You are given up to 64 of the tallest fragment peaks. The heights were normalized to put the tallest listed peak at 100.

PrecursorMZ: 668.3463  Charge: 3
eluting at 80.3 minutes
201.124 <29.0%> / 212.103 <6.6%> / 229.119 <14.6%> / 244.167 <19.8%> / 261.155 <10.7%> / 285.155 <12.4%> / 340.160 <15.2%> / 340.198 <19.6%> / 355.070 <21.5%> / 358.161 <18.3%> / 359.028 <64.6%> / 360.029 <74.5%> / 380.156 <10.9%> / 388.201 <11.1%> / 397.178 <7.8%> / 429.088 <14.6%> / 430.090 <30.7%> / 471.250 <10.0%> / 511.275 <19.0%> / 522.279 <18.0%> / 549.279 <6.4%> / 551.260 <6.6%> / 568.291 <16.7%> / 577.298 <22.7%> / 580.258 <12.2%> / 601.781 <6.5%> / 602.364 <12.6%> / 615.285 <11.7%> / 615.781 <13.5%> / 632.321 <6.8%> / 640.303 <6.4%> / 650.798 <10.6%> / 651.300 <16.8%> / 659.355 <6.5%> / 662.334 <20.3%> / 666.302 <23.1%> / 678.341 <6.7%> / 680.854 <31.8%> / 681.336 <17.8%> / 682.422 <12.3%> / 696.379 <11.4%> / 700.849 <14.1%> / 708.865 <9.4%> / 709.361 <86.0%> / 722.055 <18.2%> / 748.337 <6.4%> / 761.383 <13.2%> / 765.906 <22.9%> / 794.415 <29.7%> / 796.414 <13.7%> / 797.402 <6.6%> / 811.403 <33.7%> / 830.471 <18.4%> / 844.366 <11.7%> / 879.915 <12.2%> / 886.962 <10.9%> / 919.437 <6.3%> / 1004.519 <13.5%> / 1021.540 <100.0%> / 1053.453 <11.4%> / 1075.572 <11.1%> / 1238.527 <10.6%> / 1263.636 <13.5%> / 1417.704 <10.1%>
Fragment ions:
y2 +NK 261.16
y6 696.38
y7 +D 811.40
y9 +PI 1021.54
y9^2+ 511.28
y12 +GGQ 1263.64
y12^2+ 632.32
y13^2+ +P 680.85
y14 +G 1417.70
y14^2+ 709.36
y15^2+ +L 765.91
y16^2+ +G 794.42
b4 285.16
b10 797.40
y9-NH3 1004.52
y14-NH3^2+ 700.85
b7-H2O 568.29
precursor-H2O^3+ 662.33
GPG internal 212.10
PGGQ internal 340.16
Leading candidate: GGIGMGLGPGGQPIDANHLNK
Conf.: 99%
Other possibilities: -
PTMs: none
Calculated mass: 2002.0054 Da
Precursor mass error: +5.8 ppm
Explained intensity: 40%
Bond coverage: 11 of 20
Protein match: Heterogeneous nuclear ribonucleoprotein M (HNRNPM, P52272)
Location: 302-322
Organism: Homo sapiens
Precursor neutral mass: 2002.017 Da
Order taken from the database: G1-G4, G11-Q12, P13-I14, A16-L19, N20-K21

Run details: Sample source (organism): Homo sapiens. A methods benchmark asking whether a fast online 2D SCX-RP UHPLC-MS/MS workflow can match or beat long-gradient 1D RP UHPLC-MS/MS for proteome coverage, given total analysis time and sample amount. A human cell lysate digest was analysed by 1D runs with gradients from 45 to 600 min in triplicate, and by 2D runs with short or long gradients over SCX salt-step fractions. For these spectra the fragmentation method was HCD.